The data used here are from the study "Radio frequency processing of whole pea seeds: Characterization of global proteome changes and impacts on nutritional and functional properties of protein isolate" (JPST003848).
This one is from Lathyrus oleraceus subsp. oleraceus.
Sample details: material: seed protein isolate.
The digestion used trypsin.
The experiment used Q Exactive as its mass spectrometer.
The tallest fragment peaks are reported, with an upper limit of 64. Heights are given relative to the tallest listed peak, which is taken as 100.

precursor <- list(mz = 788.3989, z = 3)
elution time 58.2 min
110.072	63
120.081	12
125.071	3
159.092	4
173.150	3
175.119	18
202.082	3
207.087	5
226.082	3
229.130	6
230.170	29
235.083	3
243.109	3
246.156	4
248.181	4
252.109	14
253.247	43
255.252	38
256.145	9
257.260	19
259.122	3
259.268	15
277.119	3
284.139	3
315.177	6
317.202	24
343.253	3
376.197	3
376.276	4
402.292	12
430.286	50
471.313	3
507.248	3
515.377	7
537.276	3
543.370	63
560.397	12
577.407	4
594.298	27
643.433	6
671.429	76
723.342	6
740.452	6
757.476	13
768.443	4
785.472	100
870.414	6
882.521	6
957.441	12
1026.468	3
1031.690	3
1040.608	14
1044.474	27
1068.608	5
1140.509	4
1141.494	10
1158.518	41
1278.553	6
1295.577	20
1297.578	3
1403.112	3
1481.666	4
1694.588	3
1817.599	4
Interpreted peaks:
mz,ion
175.119,y1 +R
246.156,y2 +A
537.276,y5 +SGF
594.298,y6 +G
723.342,y7 +E
870.414,y8 +F
957.441,y9 +S
1044.474,y10 +S
1158.518,y11 +N
1295.577,y12 +H
1481.666,y13 +W
317.202,b1 +(tmt)-S
430.286,b2 +L
543.370,b3 +L
671.429,b4 +Q
785.472,b5 +N
882.521,b6 +P
1068.608,b7 +W
229.130,y2-NH3
376.197,y3-NH3
1026.468,y10-H2O
1140.509,y11-H2O
1141.494,y11-NH3
1278.553,y12-NH3
768.443,b5-NH3
402.292,a2
515.377,a3
643.433,a4
757.476,a5
1040.608,a7
202.082,internal NS
243.109,internal QN
252.109,internal HN
256.145,internal PW-CO
277.119,internal FE
284.139,internal PW
110.072,Imm-H
120.081,Imm-F
159.092,Imm-W
230.170,tag ion
Peptide call: (tmt)-SLLQNPWHNSSFEGSGFAR
ID confidence: near certain, 99%
Modifications: a TMT 6/10/11-plex tag on the N-terminus
Molecular formula: C103[13C]4H156N29[15N]O31
Calculated mass: 2362.1657 Da
Cleavages seen: 16 of 18
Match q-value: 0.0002
Species: Pisum sativum
Order not fixed by the main ion series: S15-F17